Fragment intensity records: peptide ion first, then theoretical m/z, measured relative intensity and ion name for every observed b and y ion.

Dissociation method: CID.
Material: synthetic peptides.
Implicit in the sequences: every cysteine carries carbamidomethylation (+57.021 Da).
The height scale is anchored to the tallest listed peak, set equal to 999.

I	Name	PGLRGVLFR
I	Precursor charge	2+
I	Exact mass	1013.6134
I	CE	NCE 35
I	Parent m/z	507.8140
ProductMz	RA	label
155.081	75	b2
175.119	580	y1
241.148	12	b5^2
268.166	74	b3
290.682	24	b6^2
296.184	129	y5^2
322.187	109	y2
347.224	96	b7^2
374.235	85	y6^2
420.758	83	b8^2
424.267	288	b4
435.271	203	y3
459.288	175	y8^2
481.288	143	b5
534.340	107	y4
580.357	184	b6
591.361	787	y5
693.441	587	b7
747.462	15	y6
840.509	999	b8
860.547	6	y7
917.568	7	y8

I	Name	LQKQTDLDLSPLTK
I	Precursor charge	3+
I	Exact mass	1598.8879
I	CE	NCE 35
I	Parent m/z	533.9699
ProductMz	RA	label
181.126	1	y3^2
242.150	168	b2
248.160	35	y2
249.655	5	b4^2
273.168	8	y5^2
300.179	15	b5^2
329.710	28	y6^2
357.693	161	b6^2
361.245	20	y3
370.245	13	b3
387.224	32	y7^2
414.235	201	b7^2
443.766	85	y8^2
458.297	269	y4
471.748	522	b8^2
498.303	34	b4
501.279	68	y9^2
528.290	20	b9^2
545.329	528	y5
551.803	8	y10^2
571.806	78	b10^2
599.351	34	b5
615.832	21	y11^2
620.333	8	b11^2
658.413	529	y6
676.875	12	b12^2
679.880	999	y12^2
714.378	158	b6
727.398	49	b13^2
743.909	215	y13^2
773.440	565	y7
827.462	60	b7
886.524	114	y8
942.489	69	b8
1001.551	12	y9
1055.573	5	b9
1102.599	4	y10
1142.605	3	b10
1230.658	4	y11

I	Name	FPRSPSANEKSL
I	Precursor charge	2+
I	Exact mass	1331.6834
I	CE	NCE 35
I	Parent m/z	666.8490
ProductMz	RA	label
219.134	18	y2
245.128	54	b2
331.179	1	y6^2
347.229	74	y3
372.195	26	b7^2
401.230	43	b3
423.222	16	y8^2
429.217	25	b8^2
466.738	25	y9^2
476.271	38	y4
488.262	59	b4
493.738	96	b9^2
544.788	41	y10^2
557.786	488	b10^2
585.314	27	b5
590.314	36	y5
593.315	70	y11^2
601.302	999	b11^2
661.352	1	y6
672.346	13	b6
743.383	150	b7
748.384	7	y7
845.436	36	y8
857.426	204	b8
932.468	45	y9
986.469	657	b9
1088.569	10	y10
1114.564	80	b10
1185.622	2	y11
1201.596	1	b11

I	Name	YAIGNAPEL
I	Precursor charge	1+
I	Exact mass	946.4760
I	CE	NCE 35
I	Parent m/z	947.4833
ProductMz	RA	label
348.192	13	b3
358.197	496	y3
405.213	9	b4
429.234	245	y4
519.256	84	b5
543.277	37	y5
590.293	999	b6
600.299	196	y6
687.346	37	b7
713.383	680	y7
784.420	14	y8
816.389	266	b8

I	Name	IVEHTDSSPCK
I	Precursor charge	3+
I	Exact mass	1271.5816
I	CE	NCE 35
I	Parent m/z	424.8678
ProductMz	RA	label
147.113	5	y1
154.075	1	y2^2
202.602	1	y3^2
213.160	131	b2
240.134	3	b4^2
246.118	6	y4^2
290.658	10	b5^2
307.143	1	y2
342.202	9	b3
347.147	11	y6^2
397.671	36	y7^2
404.196	29	y3
435.204	9	b8^2
466.201	43	y8^2
479.261	20	b4
491.228	5	y4
530.722	999	y9^2
563.745	11	b10^2
578.260	4	y5
580.256	688	y10^2
580.309	688	b5
693.287	11	y6
695.336	4	b6
782.368	4	b7
794.335	20	y7
869.400	1	b8
931.394	2	y8
966.453	1	b9

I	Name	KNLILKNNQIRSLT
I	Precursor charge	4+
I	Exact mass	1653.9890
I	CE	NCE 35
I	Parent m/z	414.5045
ProductMz	RA	label
120.066	13	y1
122.076	1	b2^2
233.150	2	y2
235.160	22	b4^2
238.645	1	y4^2
243.145	2	b2
275.517	1	b7^3
291.702	11	b5^2
295.187	8	y5^2
313.531	14	b8^3
320.182	5	y3
356.217	212	b9^3
356.229	212	b3
358.540	4	y9^3
359.216	11	y6^2
393.912	63	b10^3
396.235	43	y10^3
445.945	62	b11^3
469.313	63	b4
469.793	63	b8^2
471.624	6	y12^3
473.259	3	y8^2
474.956	20	b12^3
476.283	230	y4
509.639	3	y13^3
512.651	999	b13^3
533.822	228	b9^2
537.307	25	y9^2
582.397	13	b5
589.367	105	y5
590.364	38	b10^2
593.849	58	y10^2
650.391	1	y11^2
668.415	1	b11^2
706.933	1	y12^2
710.492	4	b6
717.425	1	y6
768.473	1	b13^2
824.535	1	b7
938.578	1	b8
945.511	1	y8

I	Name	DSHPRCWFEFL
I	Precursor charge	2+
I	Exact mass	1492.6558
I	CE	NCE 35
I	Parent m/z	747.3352
ProductMz	RA	label
279.170	66	y2
297.143	1	b5^2
340.125	86	b3
377.158	1	b6^2
408.213	9	y3
437.178	3	b4
470.198	18	b7^2
529.250	1	y7^2
543.732	93	b8^2
555.281	22	y4
577.776	23	y8^2
593.279	31	b5
608.254	837	b9^2
646.306	363	y9^2
681.788	999	b10^2
689.822	153	y10^2
741.361	1	y5
753.310	5	b6
901.391	9	y6
939.389	104	b7
1057.492	19	y7
1086.457	134	b8
1154.545	406	y8
1215.500	159	b9
1291.604	3	y9
1362.568	4	b10

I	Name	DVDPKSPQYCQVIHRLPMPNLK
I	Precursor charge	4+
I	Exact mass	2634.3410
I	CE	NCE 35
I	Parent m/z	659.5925
ProductMz	RA	label
215.103	244	b2
236.150	3	y4^2
260.197	20	y2
278.142	14	b5^2
323.529	15	y8^3
330.130	256	b3
350.197	38	y6^2
369.215	14	y9^3
370.185	14	b7^2
374.240	11	y3
406.910	38	y10^3
427.182	33	b4
434.214	44	b8^2
439.932	34	y11^3
471.293	167	y4
484.789	169	y8^2
515.746	72	b9^2
535.962	225	y13^3
553.319	431	y9^2
555.277	30	b5
556.600	19	b14^3
590.316	469	y14^3
595.761	101	b10^2
602.333	187	y5
608.633	293	b15^3
609.861	855	y10^2
642.309	92	b6
646.328	572	b16^3
665.354	52	y16^3
678.679	9	b17^3
694.364	315	y17^3
699.386	447	y6
709.324	98	b12^2
722.359	86	b18^3
723.424	738	y12^2
737.063	331	y18^3
739.362	54	b7
754.710	26	b19^3
792.724	134	b20^3
803.439	999	y13^2
812.470	120	y7
830.419	325	b21^3
834.396	87	b14^2
840.779	35	y21^3
867.421	378	b8
884.971	957	y14^2
912.446	22	b15^2
949.000	48	y15^2
968.571	46	y8
997.527	594	y16^2
1017.515	6	b17^2
1030.484	81	b9
1041.043	721	y17^2
1083.035	14	b18^2
1105.630	67	y9
1131.562	6	b19^2
1153.617	3	y19^2
1190.515	20	b10
1218.714	13	y10
1245.125	2	b21^2
1318.573	15	b11
1445.841	3	y12
1530.726	4	b13
1768.935	1	y14